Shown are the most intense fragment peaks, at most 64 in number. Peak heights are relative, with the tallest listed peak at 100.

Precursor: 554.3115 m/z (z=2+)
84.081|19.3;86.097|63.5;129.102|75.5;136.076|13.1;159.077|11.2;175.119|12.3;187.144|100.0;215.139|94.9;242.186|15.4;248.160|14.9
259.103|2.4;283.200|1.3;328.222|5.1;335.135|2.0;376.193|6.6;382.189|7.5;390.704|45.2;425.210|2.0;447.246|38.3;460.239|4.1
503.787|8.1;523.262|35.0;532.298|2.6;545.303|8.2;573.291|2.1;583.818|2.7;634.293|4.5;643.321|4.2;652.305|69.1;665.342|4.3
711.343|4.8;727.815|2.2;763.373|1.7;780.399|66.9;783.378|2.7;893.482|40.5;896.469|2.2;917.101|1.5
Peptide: TLIKEFSNR
Estimated probability: 0.99
Formula: C49H82N14O15; Precursor mass error: +0.0 ppm; Residues whose order the peaks leave open: S7-N8
Peak labels: {"175.119": "y1", "376.193": "y3", "523.262": "y4", "652.305": "y5", "780.399": "y6", "390.704": "y6(2+)", "893.482": "y7", "447.246": "y7(2+)", "503.787": "y8(2+)", "215.139": "b2", "328.222": "b3", "634.293": "y5-H2O", "763.373": "y6-NH3", "382.189": "y6-NH3(2+)", "187.144": "a2", "545.303": "precursor-H2O(2+)", "242.186": "IK internal", "84.081": "imm(K-NH3)", "86.097": "imm(L/I)"}

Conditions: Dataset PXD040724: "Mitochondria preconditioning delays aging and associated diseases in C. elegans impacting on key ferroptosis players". Species of origin: Caenorhabditis elegans. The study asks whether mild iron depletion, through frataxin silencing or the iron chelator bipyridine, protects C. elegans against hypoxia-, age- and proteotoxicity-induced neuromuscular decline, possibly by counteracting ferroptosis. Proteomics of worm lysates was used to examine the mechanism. About 4000 worms per sample lysed with a TissueLyser II, in-solution tryptic digestion, micro-SPE clean-up, LC-MS/MS on a Q Exactive. The peptides come from proteins digested with trypsin. Instrument of acquisition: Q Exactive.